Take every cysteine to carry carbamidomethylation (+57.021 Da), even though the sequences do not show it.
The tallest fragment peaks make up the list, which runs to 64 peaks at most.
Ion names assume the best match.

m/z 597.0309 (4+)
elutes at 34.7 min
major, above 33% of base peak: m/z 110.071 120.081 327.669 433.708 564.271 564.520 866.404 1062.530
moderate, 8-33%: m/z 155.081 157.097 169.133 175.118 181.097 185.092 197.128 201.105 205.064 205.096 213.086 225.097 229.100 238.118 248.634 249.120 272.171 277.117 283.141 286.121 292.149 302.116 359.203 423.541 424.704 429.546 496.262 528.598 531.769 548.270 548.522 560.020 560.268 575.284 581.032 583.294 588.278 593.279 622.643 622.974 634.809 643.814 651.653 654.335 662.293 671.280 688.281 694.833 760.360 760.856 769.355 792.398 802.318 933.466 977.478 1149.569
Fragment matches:
m/z 175.118: y1+ +R
m/z 272.171: y2+ +P
m/z 359.203: y3+ +S
m/z 496.262: y4+ +H
m/z 248.634: y4++
m/z 583.294: y5+ +S
m/z 292.149: y5++
m/z 654.335: y6+ +A
m/z 327.669: y6++
m/z 769.355: y7+ +D
m/z 866.404: y8+ +P
m/z 433.708: y8++
m/z 1062.530: y10+ +PV
m/z 531.769: y10++
m/z 1149.569: y11+ +S
m/z 575.284: y11++
m/z 643.814: y12++ +H
m/z 429.546: y12+++
m/z 792.398: y15++ +PSL
m/z 528.598: y15+++
m/z 933.466: y18++ +PAN
m/z 622.643: y18+++
m/z 651.653: y19+++ +S
m/z 564.271: y22++++ +PGM[+15.9949]
m/z 229.100: b2+ +MP
m/z 286.121: b3+ +G
m/z 688.281: b7+
m/z 802.318: b8+ +N
m/z 662.293: b13++
m/z 760.360: b15++ +PV
m/z 424.704: y8-H2O++
m/z 634.809: y12-H2O++
m/z 201.105: a2+
m/z 581.032: p-CH4SO++++
m/z 155.081: internal PG
m/z 157.097: internal SP-CO
m/z 169.133: internal PV-CO
m/z 185.092: internal SP
m/z 197.128: internal PV
m/z 205.064: internal GM[+15.9949]
m/z 213.086: internal PD
m/z 225.097: internal HS
m/z 283.141: internal PAN
m/z 302.116: internal PGM[+15.9949]
m/z 110.071: Imm-H
m/z 564.520: y22++++ isotope
m/z 622.974: y18+++ isotope
m/z 760.856: b15++ isotope
First choice: MPGM[+15.9949]SPANPSLHSPVPDASHSPR - more likely than not, 80%; else M[+15.9949]PGMSPANPSLHSPVPDASHSPR - less likely, 15%
Localization is not certain.
Observed mass: 2384.094 Da

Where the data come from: Taxonomy: Homo sapiens. Digestion protease: trypsin. Peptides were fragmented with HCD.